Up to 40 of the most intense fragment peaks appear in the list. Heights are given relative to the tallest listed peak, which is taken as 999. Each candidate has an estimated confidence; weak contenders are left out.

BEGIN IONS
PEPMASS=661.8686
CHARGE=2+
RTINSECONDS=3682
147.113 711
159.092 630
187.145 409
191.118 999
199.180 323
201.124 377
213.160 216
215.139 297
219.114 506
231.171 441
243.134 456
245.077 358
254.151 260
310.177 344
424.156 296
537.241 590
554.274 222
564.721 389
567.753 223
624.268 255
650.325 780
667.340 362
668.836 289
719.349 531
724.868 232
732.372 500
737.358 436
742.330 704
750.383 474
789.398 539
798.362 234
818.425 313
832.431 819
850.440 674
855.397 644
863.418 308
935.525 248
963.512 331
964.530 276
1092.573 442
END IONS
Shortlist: {"DGHNLISLLEVL": "99%"}
PTMs: none; Chemical formula: C59H99N15O19; Calculated mass: 1321.7242 Da; Precursor error: -1.1 ppm; Matched intensity: 30%; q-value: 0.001; Order taken from the database: D1-N4, L9-E10, V11-L12
Annotation:
832.431	b_8-H2O
650.325	b_6
850.440	b_8
537.241	b_5
719.349	b_7-H2O
1092.573	b_10
231.171	y_2
737.358	b_7
424.156	b_4
213.160	y_2-H2O

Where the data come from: The sample derives from Homo sapiens. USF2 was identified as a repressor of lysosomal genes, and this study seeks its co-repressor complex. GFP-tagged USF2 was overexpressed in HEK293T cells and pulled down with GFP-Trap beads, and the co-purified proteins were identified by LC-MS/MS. Recorded for this sample: strain: HEK293T; material: cells; genotype: overexpression of GFP-USF2; treatment: GFP-Trap pull-down (bait GFP-USF2); extract: GFP-Trap eluate. Proteolytic enzyme: trypsin. Fragmentation: HCD; instrument: Orbitrap Exploris 240.